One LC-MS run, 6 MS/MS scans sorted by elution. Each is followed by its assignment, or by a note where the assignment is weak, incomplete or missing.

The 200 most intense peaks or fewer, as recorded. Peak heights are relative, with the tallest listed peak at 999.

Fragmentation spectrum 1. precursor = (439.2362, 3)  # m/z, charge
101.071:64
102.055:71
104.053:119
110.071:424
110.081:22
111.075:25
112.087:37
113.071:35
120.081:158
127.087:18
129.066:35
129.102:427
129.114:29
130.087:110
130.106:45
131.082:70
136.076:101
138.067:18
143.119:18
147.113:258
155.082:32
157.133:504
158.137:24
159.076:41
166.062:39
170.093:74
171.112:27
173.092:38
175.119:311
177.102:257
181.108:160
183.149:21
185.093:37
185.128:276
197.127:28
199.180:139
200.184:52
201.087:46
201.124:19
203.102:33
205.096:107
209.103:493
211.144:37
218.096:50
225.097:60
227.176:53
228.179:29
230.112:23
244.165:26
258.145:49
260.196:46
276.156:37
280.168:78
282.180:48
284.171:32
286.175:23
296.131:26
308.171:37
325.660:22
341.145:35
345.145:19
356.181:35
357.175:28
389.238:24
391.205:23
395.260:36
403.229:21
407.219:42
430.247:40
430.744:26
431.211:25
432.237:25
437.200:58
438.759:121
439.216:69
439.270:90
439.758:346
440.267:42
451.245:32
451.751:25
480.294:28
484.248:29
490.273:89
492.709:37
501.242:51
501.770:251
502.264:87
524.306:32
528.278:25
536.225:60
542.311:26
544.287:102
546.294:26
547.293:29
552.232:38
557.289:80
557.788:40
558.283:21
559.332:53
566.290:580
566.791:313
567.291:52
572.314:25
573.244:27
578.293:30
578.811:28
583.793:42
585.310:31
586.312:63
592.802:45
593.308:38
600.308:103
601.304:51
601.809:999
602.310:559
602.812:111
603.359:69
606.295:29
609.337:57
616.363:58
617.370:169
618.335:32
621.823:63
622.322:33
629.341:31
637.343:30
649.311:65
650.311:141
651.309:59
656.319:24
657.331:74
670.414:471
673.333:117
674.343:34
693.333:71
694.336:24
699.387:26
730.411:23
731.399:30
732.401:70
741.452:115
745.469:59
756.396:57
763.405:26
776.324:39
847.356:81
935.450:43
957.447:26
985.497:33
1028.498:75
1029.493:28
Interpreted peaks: 101.071 is immonium Q; 102.055 is immonium E; 112.087 is immonium R-NH3; 129.114 is immonium R; 157.133 is a2; 158.137 is a2 M+1; 175.119 is y1; 185.128 is b2; 280.168 is y4++; 286.175 is a3; 403.229 is y3; 451.245 is y7++; 501.770 is y8++; 557.289 is y9-H2O++; 557.788 is y9-H2O++ M+1; 559.332 is y4; 566.290 is y9++; 566.791 is y9++ M+1; 567.291 is y9++ M+2; 592.802 is y10-H2O++; 593.308 is y10-H2O++ M+1; 601.809 is y10++; 602.310 is y10++ M+1; 602.812 is y10++ M+2; 657.331 is y5-NH3; 756.396 is y6-NH3; 985.497 is y8-NH3
Suggested sequence: IAETQVDRVER
ID confidence: high, 95%
Another precursor seems to contribute: HAPALLEK (2+), giving 147.113 is y1; 209.103 is b2; 276.156 is y2; 389.238 is y3; 490.273 is b5; 603.359 is b6; 670.414 is y6; 732.401 is b7; 741.452 is y7

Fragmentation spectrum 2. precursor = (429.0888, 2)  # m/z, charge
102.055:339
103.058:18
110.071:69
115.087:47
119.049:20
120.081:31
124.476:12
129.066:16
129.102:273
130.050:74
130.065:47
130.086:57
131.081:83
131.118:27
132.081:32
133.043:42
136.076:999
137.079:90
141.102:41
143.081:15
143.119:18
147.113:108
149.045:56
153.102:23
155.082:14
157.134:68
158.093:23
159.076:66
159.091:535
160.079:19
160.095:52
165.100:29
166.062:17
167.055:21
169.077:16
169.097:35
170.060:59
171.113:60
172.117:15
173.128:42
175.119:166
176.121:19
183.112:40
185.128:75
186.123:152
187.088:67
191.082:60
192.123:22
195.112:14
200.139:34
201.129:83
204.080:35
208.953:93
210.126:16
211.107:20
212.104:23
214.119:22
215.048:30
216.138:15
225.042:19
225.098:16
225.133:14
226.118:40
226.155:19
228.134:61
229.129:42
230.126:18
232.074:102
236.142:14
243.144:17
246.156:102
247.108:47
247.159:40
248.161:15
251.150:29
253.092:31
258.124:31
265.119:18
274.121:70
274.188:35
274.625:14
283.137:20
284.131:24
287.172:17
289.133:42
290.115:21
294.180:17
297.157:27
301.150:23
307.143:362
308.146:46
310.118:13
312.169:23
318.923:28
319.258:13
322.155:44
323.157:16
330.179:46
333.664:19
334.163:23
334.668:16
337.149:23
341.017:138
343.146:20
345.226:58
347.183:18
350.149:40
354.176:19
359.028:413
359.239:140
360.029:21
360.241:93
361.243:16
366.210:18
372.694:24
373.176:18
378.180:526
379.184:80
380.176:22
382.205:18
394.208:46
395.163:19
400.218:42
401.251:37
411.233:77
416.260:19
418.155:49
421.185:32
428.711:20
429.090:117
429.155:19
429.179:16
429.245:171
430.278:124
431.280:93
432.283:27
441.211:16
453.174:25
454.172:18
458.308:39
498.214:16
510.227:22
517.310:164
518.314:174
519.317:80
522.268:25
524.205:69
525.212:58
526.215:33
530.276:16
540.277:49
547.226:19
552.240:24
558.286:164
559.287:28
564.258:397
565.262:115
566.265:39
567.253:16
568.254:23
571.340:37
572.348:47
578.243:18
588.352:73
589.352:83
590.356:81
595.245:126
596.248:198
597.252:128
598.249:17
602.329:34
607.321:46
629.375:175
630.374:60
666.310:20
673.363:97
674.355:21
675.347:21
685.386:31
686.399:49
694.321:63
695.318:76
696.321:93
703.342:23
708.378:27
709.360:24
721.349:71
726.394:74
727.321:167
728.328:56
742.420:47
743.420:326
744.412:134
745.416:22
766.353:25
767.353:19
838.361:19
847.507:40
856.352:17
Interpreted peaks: -
Suggested sequence: no reliable match
Several fragments fit a peptide of similar m/z: GKGSVEYWAC(cam)K (3+), giving 147.113 is y1; 186.123 is b2; 243.144 is b3; 307.143 is y2; 330.179 is b4; 378.180 is y3; 429.245 is b5; 558.286 is b6; 564.258 is y4; 721.349 is b7; 727.321 is y5

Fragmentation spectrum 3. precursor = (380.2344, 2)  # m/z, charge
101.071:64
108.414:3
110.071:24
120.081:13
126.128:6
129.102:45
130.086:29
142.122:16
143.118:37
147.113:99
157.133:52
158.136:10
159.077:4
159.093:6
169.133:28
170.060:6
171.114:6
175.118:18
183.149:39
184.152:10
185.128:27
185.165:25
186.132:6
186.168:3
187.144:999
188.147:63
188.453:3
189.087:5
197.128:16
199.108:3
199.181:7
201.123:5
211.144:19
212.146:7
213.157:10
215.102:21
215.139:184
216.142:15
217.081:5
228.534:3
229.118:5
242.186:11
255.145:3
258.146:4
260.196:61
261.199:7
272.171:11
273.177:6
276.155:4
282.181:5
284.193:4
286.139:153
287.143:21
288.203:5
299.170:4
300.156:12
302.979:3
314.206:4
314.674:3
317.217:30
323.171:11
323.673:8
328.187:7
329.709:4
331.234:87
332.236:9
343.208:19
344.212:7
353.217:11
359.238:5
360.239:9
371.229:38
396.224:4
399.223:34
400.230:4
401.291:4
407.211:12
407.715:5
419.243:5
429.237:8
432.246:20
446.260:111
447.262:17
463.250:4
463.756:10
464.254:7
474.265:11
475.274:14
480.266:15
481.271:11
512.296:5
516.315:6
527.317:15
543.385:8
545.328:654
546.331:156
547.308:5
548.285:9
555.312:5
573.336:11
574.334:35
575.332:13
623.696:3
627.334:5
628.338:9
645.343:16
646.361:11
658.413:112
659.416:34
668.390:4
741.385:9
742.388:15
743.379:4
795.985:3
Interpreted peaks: 129.102 is y1-H2O; 130.086 is y1-NH3; 147.113 is y1; 157.133 is int(AL-CO); 158.136 is int(AL-CO) M+1; 185.128 is int(AL); 185.165 is int(LV-CO); 186.132 is int(AL) M+1; 186.168 is int(LV-CO) M+1; 187.144 is a2; 188.147 is a2 M+1; 197.128 is b2-H2O; 213.157 is int(LV); 215.102 is int(VD); 215.139 is b2; 216.142 is b2 M+1; 242.186 is y2-H2O; 260.196 is y2; 261.199 is y2 M+1; 286.139 is int(VDA); 287.143 is int(VDA) M+1; 300.156 is int(DAL); 314.206 is b3; 328.187 is int(LVD); 329.709 is y6++; 331.234 is y3; 332.236 is y3 M+1; 371.229 is parent-H2O++; 399.223 is int(LVDA); 400.230 is int(LVDA) M+1; 429.237 is b4; 446.260 is y4; 447.262 is y4 M+1; 527.317 is y5-H2O; 545.328 is y5; 546.331 is y5 M+1; 658.413 is y6; 659.416 is y6 M+1
Suggested sequence: TLVDALK
ID confidence: high, 95%

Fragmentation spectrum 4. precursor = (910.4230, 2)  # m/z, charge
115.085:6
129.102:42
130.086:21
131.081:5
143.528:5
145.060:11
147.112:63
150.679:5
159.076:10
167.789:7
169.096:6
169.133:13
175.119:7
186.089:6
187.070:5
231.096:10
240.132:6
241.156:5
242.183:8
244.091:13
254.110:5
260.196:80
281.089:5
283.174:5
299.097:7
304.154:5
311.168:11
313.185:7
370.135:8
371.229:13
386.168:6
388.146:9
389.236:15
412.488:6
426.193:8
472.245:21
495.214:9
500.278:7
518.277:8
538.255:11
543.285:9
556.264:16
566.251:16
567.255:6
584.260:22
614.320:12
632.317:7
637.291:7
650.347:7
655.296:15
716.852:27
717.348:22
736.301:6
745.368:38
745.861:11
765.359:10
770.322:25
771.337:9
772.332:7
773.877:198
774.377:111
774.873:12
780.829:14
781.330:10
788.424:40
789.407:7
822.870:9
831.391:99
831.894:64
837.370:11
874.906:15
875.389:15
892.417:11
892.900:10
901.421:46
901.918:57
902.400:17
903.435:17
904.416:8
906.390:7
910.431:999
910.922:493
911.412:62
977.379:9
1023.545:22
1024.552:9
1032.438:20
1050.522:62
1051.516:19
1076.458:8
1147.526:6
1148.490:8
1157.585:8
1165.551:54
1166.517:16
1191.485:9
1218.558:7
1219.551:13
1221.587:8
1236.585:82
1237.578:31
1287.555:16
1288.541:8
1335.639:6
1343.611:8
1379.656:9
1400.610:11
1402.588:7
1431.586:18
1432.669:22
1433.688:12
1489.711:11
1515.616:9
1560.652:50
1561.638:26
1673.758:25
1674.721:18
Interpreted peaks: 129.102 is y1-H2O; 130.086 is y1-NH3; 131.081 is a2; 147.112 is y1; 159.076 is b2; 260.196 is y2; 311.168 is int(GGPV); 370.135 is b5-NH3; 371.229 is y3-H2O; 389.236 is y3; 518.277 is y4; 566.251 is b7-NH3; 567.255 is b7-NH3 M+1; 637.291 is b8-NH3; 765.359 is y14-H2O++; 780.829 is b15++; 781.330 is b15++ M+1; 789.407 is y6; 822.870 is y15-NH3++; 831.391 is y15++; 831.894 is y15++ M+1; 837.370 is b16++; 874.906 is y16++; 901.421 is parent-H2O++; 901.918 is parent-NH3++; 1219.551 is y10-H2O; 1560.652 is b15
Suggested sequence: ASNGGPVADFDRDEELK
ID confidence: high, 95%

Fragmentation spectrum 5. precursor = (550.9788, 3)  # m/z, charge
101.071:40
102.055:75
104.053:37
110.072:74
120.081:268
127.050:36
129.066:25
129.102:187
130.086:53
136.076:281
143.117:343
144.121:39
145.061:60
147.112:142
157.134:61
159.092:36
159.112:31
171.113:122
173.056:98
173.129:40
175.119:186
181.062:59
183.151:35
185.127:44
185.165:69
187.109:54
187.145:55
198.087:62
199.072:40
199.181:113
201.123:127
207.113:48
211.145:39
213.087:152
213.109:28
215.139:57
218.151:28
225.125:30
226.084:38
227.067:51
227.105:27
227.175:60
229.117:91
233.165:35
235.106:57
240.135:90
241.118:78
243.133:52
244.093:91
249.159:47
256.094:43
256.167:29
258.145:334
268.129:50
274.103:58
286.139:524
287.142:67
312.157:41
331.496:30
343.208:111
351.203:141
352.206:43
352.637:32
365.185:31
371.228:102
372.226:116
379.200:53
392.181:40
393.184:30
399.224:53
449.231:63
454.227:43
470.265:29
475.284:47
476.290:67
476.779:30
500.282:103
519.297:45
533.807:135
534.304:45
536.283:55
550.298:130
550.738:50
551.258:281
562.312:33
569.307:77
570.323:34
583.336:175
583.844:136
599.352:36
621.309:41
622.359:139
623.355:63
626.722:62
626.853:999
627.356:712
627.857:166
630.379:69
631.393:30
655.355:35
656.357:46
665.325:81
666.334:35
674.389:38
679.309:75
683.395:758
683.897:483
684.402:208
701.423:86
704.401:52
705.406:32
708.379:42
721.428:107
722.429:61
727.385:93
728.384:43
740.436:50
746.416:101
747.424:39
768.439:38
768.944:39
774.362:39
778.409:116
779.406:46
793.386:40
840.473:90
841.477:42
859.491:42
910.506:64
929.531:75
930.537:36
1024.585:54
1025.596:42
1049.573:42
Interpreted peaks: -
Suggested sequence: none found

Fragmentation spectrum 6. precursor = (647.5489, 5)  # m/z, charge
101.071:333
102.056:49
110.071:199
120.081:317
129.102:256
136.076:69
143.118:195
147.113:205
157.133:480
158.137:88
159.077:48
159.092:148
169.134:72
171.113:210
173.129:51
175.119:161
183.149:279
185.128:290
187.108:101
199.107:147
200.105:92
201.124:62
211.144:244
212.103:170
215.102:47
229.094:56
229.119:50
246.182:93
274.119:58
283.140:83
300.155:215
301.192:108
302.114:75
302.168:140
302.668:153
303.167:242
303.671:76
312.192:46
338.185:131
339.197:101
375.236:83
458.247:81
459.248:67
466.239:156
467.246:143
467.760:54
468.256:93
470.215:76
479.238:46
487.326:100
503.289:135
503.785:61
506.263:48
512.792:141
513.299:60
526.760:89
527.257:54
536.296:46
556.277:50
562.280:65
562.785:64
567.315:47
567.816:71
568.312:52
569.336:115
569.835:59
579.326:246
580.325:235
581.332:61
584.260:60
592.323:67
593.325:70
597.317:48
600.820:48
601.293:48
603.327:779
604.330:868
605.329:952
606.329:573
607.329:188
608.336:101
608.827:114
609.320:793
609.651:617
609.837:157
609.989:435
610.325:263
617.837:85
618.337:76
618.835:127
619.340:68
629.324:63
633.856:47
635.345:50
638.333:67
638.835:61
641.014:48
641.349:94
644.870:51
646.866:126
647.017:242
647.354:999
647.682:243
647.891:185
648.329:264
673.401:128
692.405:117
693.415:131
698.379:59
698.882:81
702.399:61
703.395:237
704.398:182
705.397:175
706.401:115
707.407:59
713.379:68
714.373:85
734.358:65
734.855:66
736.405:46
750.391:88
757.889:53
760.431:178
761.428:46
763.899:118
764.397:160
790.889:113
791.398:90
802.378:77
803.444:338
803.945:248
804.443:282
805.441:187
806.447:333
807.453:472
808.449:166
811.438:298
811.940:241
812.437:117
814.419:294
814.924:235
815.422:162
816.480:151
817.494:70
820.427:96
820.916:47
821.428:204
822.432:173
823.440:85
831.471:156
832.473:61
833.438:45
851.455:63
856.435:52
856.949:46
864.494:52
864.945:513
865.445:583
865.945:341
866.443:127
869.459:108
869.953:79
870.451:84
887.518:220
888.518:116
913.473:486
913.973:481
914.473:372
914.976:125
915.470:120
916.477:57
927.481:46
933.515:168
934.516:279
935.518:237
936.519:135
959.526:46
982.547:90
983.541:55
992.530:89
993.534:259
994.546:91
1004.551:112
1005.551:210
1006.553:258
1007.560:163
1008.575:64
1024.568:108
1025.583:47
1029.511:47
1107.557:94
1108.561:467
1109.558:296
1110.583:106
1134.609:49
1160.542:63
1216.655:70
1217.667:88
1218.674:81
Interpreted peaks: -
Suggested sequence: no confident match
Several fragments fit a peptide of similar m/z: IPTTMEELHALTDQIVK (3+), giving 147.113 is y1; 211.144 is b2; 246.182 is y2; 312.192 is b3; 487.326 is y4; 703.395 is y6; 816.480 is y7; 887.518 is y8

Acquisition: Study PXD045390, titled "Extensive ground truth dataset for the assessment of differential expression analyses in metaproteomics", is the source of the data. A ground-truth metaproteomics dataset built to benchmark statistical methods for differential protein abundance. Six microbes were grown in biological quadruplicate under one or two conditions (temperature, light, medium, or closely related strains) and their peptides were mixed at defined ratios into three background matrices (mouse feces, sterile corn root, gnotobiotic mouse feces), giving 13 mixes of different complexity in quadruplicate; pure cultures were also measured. The peptides come from proteins digested with trypsin. These are HCD spectra acquired on Orbitrap Exploris 480.